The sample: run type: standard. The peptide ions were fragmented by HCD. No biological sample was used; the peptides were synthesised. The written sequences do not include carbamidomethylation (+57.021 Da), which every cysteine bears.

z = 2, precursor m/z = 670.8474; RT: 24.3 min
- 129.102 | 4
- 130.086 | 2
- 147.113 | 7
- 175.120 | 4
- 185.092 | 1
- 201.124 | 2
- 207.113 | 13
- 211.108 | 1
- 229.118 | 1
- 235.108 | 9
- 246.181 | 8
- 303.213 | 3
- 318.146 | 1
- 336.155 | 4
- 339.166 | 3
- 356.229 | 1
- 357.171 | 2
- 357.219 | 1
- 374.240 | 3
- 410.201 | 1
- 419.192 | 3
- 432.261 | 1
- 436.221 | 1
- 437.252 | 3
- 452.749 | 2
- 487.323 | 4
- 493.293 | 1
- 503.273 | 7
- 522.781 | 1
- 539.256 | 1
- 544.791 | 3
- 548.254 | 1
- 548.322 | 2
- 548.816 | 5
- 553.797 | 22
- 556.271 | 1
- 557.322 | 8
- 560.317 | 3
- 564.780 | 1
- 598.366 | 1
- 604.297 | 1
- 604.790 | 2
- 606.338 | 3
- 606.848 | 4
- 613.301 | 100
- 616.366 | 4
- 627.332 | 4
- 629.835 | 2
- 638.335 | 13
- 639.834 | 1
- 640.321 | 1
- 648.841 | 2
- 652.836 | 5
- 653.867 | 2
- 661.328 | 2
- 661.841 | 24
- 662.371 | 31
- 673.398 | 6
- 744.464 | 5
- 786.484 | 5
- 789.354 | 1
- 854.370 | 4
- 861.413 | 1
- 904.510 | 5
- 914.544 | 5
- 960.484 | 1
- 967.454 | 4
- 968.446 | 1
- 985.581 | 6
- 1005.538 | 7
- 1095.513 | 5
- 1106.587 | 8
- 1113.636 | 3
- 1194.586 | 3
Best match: SFTTCKEIQVK (near certain)
Elemental formula: C58H97N15O19S; Monoisotopic mass: 1339.6806 Da; Mass error: -0.3 ppm; Explained intensity: 39%; Order taken from the database: none
Matched peaks:
ion	m/z
y1	147.11
y2	246.18
y3	374.24
y4	487.32
y5	616.37
y6	744.46
y7²⁺	452.75
y8	1005.54
y8²⁺	503.27
y9	1106.59
y9²⁺	553.80
y10²⁺	627.33
b2	235.11
b3	336.16
b7	854.37
b8	967.45
b9	1095.51
b10	1194.59
y1-H2O	129.10
y1-NH3	130.09
y3-H2O	356.23
y9-H2O²⁺	544.79
b3-H2O	318.15
b4-H2O	419.19
b9-H2O²⁺	539.26
a2	207.11
prec-H2O²⁺	661.84